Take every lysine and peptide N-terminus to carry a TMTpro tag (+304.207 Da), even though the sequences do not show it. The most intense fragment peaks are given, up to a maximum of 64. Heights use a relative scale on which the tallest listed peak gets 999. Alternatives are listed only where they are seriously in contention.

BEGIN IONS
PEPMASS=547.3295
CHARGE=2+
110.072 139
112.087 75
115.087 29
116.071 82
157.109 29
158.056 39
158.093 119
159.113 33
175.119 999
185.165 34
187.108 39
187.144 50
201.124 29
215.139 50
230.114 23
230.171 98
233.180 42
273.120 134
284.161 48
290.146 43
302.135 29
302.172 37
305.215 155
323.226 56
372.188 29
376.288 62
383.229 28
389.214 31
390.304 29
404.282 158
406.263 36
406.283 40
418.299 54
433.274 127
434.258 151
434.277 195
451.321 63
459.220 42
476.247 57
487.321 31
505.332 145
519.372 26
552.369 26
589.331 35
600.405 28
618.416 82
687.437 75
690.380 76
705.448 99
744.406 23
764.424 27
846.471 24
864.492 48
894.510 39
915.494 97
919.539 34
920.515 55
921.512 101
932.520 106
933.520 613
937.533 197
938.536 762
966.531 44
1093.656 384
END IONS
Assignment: VTISVDR 0.99
Modifications: only the fixed ones
Calculated mass: 1092.6464 Da
Precursor mass error: -1.8 ppm
Intensity explained: 46%
Precursor neutral mass: 1092.644 Da
Residues the ladder does not order: none
Explained peaks: Imm-R-NH3 = 112.09, y1-H2O+ = 157.11, y1-NH3+ = 158.09, y1+ = 175.12, y4-NH3++ = 230.11, y2-NH3+ = 273.12, int. TIS-H2O = 284.16, y2+ = 290.15, int. SVD = 302.14, int. TIS = 302.17, whole tag = 305.22, y3-NH3+ = 372.19, a1+ = 376.29, y3+ = 389.21, b1+ = 404.28, y4-NH3+ = 459.22, y4+ = 476.25, b2-H2O+ = 487.32, b2+ = 505.33, y5+ = 589.33, b3-H2O+ = 600.41, b3+ = 618.42, b4-H2O+ = 687.44, y6+ = 690.38, b4+ = 705.45, b6+ = 919.54, prec+ = 1093.66

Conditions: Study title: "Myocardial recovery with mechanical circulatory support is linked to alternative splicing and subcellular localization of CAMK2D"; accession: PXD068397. Species sampled: Homo sapiens. Protein cleavage by trypsin. Run on Q Exactive HF-X. Fragments with a clear isotope pattern were recalculated as singly charged ions.